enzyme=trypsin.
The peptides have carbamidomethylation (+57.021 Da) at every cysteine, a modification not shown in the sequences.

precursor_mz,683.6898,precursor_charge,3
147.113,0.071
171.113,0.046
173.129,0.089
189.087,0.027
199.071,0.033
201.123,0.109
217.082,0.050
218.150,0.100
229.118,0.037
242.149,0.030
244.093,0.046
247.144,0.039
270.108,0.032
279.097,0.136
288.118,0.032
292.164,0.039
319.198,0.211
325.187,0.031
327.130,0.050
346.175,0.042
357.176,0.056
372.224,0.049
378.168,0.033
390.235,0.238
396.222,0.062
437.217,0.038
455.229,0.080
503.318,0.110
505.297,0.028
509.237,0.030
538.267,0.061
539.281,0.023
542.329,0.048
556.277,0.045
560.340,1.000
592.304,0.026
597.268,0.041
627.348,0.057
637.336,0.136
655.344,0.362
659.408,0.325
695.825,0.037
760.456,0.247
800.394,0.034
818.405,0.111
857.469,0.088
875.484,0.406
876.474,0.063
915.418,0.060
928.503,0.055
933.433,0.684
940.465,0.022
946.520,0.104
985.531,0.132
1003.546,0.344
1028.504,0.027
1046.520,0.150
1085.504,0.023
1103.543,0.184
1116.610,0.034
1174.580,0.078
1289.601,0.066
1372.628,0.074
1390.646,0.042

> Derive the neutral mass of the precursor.
That works out to 2048.048 Da: (m/z − 1.00728) × 3.

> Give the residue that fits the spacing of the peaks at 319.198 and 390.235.
Spacing 71.037 -> alanine (A), residue mass 71.037.

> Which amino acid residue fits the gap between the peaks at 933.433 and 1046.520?
Between the peaks lies a gap of 113.087, matching leucine or isoleucine (L/I), for which the residue mass is 113.084.

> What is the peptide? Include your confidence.
KYYTVYDLGADTVGIATAK (prob. 99%)

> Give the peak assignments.
y1: 147.11
internal-LG: 171.11
internal-DT-CO: 189.09
internal-DT-H2O: 199.07
y2-NH3: 201.12
internal-DT: 217.08
y2: 218.15
internal-DL: 229.12
internal-LGA: 242.15
internal-GAD: 244.09
internal-ADT-H2O: 270.11
internal-YD: 279.10
internal-ADT: 288.12
b2: 292.16
y3: 319.20
internal-DLGA: 357.18
y4-H2O: 372.22
internal-VYD: 378.17
y4: 390.24
b3-H2O: 437.22
b3: 455.23
y5: 503.32
b4-H2O: 538.27
y6-H2O: 542.33
b4: 556.28
y6: 560.34
a5: 627.35
b5-H2O: 637.34
b5: 655.34
y7: 659.41
b12 2+: 695.83
y8: 760.46
b6-H2O: 800.39
b6: 818.41
y9-H2O: 857.47
y9: 875.48
b7-H2O: 915.42
y10-H2O: 928.50
b7: 933.43
y10: 946.52
y11-H2O: 985.53
y11: 1003.55
b8-H2O: 1028.50
b8: 1046.52
b9: 1103.54
b10: 1174.58
b11: 1289.60
b12: 1390.65

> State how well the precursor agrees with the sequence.
The m/z calculates to 683.6895, so the error is +0.5 ppm.

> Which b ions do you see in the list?
b2, b3, b4, b5, b6, b7, b8, b9, b10, b11 and b12.

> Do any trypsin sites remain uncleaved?
The count is 1, after K1.